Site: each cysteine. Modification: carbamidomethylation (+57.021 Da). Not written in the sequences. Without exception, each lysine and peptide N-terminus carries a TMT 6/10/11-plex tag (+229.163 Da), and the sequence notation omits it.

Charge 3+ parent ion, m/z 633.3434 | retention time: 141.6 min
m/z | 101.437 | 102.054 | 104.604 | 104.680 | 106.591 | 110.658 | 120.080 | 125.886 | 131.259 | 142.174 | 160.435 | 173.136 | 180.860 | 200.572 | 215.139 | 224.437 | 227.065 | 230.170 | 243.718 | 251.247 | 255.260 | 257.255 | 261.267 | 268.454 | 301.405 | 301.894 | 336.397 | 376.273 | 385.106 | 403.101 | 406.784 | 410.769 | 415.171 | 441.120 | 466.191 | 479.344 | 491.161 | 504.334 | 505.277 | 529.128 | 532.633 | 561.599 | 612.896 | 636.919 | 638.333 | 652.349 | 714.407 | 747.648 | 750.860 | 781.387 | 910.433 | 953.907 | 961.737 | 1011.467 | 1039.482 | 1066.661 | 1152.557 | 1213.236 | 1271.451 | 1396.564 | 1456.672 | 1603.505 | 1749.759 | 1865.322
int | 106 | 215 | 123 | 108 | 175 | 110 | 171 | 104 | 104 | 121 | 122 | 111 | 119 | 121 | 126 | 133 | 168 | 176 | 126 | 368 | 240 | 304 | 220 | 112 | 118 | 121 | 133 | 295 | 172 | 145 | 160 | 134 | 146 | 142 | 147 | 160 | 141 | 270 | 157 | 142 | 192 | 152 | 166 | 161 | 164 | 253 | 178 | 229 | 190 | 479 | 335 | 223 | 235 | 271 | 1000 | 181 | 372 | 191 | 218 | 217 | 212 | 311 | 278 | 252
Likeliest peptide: STSFEEEIIEQK
Conf.: 99%
Modified residues: only the fixed ones
Elemental formula: C78[13C]8H138N16[15N]2O29
Theoretical neutral mass: 1897.0086 Da
Precursor mass error: -0.1 ppm
Matched intensity: 29%
Order not fixed by the main ion series: S1-S3, I9-E10
Ion assignments: 102.054 = immonium E; 120.080 = immonium F; 230.170 = intact tag; 376.273 = y1; 504.334 = y2; 505.277 = b3; 652.349 = b4; 781.387 = b5; 910.433 = b6; 1039.482 = b7; 1152.557 = b8

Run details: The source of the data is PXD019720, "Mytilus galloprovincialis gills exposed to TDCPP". Biological source: Mytilus galloprovincialis. Conditions of this sample: run type: fraction series; material: gills; mixed conditions: control, solvent control (acetone) and TDCPP 10 µg/L at 7 and 28 days; extract: high pH reversed-phase peptide fraction; fraction: fraction 1. Protein digestion was performed with trypsin. Source instrument: LTQ Orbitrap Elite.